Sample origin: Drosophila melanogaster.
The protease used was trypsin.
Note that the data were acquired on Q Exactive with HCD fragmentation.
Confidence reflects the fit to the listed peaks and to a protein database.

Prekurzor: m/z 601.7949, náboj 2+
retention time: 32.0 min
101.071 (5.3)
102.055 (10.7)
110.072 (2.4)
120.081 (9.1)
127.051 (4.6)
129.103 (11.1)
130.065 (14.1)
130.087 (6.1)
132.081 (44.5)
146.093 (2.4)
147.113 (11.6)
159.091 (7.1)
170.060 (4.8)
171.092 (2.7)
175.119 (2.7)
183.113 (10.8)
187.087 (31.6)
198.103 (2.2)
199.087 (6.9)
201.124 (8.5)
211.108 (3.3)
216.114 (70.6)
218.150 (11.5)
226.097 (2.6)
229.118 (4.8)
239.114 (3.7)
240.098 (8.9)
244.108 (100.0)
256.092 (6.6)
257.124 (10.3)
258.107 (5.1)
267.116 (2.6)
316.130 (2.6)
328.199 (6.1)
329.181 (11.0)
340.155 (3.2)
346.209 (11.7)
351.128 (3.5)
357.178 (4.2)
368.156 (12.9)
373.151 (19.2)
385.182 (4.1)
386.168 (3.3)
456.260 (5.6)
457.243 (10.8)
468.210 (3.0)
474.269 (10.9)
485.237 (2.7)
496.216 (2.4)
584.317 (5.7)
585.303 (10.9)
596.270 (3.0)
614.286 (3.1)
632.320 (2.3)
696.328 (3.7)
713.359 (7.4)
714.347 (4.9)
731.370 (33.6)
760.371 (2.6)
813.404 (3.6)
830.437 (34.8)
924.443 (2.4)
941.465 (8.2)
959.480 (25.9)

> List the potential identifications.
GWEVEQQQAK (99%)

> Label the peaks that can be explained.
101.071 immonium Q, 102.055 immonium E, 129.103 y1-H2O, 130.087 y1-NH3, 147.113 y1, 159.091 immonium W, 201.124 y2-NH3, 211.108 internal EV-H2O, 216.114 a2, 218.150 y2, 226.097 b2-H2O, 229.118 internal EV, 240.098 internal EQ-H2O, 244.108 b2, 257.124 internal QQ, 258.107 internal EQ, 316.130 internal WE, 328.199 y3-H2O, 329.181 y3-NH3, 346.209 y3, 357.178 internal VEQ, 368.156 internal EQQ-H2O, 373.151 b3, 385.182 internal QQQ, 386.168 internal EQQ, 456.260 y4-H2O, 457.243 y4-NH3, 474.269 y4, 485.237 internal VEQQ, 585.303 y5-NH3, 713.359 y6-H2O, 714.347 y6-NH3, 731.370 y6, 813.404 y7-NH3, 830.437 y7, 941.465 y8-H2O, 959.480 y8

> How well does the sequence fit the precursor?
Calculated m/z 601.7937 implies an error of +2.1 ppm.

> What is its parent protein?
Kinesin heavy chain 73, isoform E (Khc-73, A0A0B4KFR5), residues 951 to 960; the same sequence is also encoded elsewhere (other genes: 1).

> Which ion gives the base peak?
For m/z 244.108, the assignment is b2: the first 2 residues (GW), charge 1+.